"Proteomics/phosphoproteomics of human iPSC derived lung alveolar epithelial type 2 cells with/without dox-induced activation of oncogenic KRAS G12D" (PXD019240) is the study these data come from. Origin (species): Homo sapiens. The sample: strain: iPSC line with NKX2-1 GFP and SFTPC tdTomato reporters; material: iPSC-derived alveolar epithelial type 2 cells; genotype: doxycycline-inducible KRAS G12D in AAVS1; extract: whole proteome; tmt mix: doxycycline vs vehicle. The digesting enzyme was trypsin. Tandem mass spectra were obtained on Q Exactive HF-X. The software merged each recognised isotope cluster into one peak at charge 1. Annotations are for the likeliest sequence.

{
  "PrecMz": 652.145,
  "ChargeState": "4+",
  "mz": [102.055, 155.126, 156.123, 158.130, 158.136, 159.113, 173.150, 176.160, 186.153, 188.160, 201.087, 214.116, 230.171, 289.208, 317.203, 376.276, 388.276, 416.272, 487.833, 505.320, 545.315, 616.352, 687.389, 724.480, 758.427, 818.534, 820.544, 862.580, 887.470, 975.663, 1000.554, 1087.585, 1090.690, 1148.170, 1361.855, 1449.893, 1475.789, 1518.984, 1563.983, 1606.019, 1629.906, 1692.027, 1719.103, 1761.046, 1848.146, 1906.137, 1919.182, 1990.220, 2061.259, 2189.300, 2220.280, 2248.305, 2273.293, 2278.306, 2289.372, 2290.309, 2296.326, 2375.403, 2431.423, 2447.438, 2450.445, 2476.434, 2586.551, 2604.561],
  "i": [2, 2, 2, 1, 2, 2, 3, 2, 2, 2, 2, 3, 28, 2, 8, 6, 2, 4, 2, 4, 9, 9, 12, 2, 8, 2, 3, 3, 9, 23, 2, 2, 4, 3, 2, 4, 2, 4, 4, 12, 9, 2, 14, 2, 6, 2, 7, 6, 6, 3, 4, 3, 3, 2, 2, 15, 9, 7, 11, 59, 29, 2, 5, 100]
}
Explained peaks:
230.171 whole tag
975.663 y4
1719.103 y9
687.389 b5
1606.019 y8
887.470 b7
545.315 b3
616.352 b4
758.427 b6
317.203 b1
1919.182 y11
1848.146 y10
376.276 y1
2061.259 y13
1990.220 y12
505.320 y2
416.272 b2
1518.984 y7
1090.690 y5
862.580 y3
102.055 imm E
2289.372 y15
388.276 a2
1000.554 b8
289.208 a1
1087.585 b9
724.480 y6(2+)
Proposed peptide: (+229.16)-SVEAAAELSAK(+229.16)DLK(+229.16)EK(+229.16)
Confidence: near certain
Elemental formula: C104[13C]16H205N23[15N]4O35
Share of listed intensity explained: 39%
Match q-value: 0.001
From protein: Parathymosin (PTMS, P20962)
Neutral mass: 2604.551 Da
Order not fixed by the main ion series: none